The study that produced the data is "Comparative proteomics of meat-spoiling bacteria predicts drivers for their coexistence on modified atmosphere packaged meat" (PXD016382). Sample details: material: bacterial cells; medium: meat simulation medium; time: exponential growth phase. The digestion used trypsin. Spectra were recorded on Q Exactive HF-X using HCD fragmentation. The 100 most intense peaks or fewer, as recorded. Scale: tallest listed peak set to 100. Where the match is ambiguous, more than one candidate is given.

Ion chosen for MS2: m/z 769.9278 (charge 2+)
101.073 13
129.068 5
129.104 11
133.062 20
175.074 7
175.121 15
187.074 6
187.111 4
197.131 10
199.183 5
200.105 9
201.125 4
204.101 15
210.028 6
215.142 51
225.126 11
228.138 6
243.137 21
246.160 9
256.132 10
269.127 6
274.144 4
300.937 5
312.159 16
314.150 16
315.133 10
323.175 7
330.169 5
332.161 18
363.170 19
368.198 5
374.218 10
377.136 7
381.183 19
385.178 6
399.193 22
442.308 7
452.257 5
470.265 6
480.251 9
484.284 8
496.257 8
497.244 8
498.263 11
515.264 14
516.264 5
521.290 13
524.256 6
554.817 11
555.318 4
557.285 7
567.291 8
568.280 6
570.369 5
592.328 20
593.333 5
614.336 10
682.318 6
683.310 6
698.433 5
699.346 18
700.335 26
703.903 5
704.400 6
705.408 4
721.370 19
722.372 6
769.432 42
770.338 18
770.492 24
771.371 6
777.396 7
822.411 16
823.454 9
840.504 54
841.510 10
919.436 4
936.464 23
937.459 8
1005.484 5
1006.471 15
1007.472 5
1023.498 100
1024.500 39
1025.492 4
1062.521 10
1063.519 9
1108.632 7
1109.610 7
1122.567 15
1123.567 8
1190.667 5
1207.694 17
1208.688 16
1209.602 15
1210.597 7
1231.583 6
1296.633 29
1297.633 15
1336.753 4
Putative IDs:
- KSLIQQAAPNGVQAN, 99%
PTMs: none
Chemical formula: C65H111N21O22
Calculated mass: 1537.8213 Da
Error: +12.9 ppm
Explained intensity: 22%
Residues the ladder does not order: K1-I4, P9-G11
Peak assignments:
101.07,immonium Q
133.06,y1
187.07,y2-NH3
204.10,y2
314.15,y3-H2O
315.13,y3-NH3
332.16,y3
442.31,b4
554.82,b11²⁺
555.32,b11²⁺ isotope
570.37,b5
682.32,y7-NH3
698.43,b6
699.35,y7
703.90,b14²⁺
704.40,b14²⁺ isotope
840.50,b8
841.51,b8 isotope
1108.63,b11
1190.67,b12-NH3
1207.69,b12
1208.69,b12 isotope